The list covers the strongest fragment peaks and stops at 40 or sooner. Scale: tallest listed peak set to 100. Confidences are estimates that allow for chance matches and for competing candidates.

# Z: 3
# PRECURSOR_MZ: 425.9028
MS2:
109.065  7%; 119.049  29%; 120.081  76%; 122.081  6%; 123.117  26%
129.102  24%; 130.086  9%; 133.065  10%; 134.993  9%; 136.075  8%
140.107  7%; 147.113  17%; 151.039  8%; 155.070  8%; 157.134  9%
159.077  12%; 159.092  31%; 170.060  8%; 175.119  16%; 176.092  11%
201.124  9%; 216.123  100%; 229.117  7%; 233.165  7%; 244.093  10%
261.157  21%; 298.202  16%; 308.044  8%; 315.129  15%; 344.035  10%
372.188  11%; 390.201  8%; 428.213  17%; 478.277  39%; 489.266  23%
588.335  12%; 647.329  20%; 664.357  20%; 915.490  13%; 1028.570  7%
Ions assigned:
mz,ion
147.113,y1 +K
261.157,y2 +N
390.201,y3 +E
489.266,y4 +V
588.335,y5 +V
428.213,b4
129.102,y1-H2O
130.086,y1-NH3
372.188,y3-H2O
157.134,a2
315.129,int(AQD)
120.081,immonium F
Proposed peptide: IAQDIFVVENK (almost certain, 99%)
Modified residues: none; Theoretical neutral mass: 1274.6871 Da; Matched intensity: 35%; Bond coverage: 6 of 10; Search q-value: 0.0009; Protein's organism: Saccharomyces cerevisiae; Neutral mass: 1274.687 Da

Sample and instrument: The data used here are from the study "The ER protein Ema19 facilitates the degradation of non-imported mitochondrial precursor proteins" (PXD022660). The study's record names Chlamydomonas reinhardtii and Saccharomyces cerevisiae. Experimental condition: material: cell lysate; medium: full medium with 2% glucose; extract: GFP-Trap co-immunoprecipitation, on-bead tryptic digest. Proteins were cut into peptides with trypsin. Spectra from Q Exactive HF. Where isotope peaks gave a fragment's charge, it was converted to its singly charged m/z.